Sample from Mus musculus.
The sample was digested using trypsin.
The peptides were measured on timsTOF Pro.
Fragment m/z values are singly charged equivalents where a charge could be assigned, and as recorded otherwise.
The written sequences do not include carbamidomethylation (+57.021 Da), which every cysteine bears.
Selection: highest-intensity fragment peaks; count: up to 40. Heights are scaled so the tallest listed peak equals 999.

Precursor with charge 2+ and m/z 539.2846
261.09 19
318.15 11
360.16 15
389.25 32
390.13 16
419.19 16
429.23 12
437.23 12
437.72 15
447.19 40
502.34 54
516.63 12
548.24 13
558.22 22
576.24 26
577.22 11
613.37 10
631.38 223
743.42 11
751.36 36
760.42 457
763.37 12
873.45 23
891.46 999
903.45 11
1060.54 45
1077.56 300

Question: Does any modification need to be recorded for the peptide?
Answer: Modified: yes (hydroxyisobutyrylation on K7).

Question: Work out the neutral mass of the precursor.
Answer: Result 1076.555 Da; calc: (m/z − 1.00728) × 2.

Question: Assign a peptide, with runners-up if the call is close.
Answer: SVMEELK(hib)R
P(correct): 0.90

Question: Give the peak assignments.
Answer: 261.09 int(ME), 389.25 y2, 390.13 int(MEE), 437.23 y6-H2O^2+, 437.72 y6-NH3^2+, 447.19 b4, 502.34 y3, 548.24 a5, 558.22 b5-H2O, 576.24 b5, 613.37 y4-H2O, 631.38 y4, 760.42 y5, 873.45 y6-H2O, 891.46 y6, 903.45 b7, 1077.56 precursor

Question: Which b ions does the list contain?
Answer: b4, b5 and b7.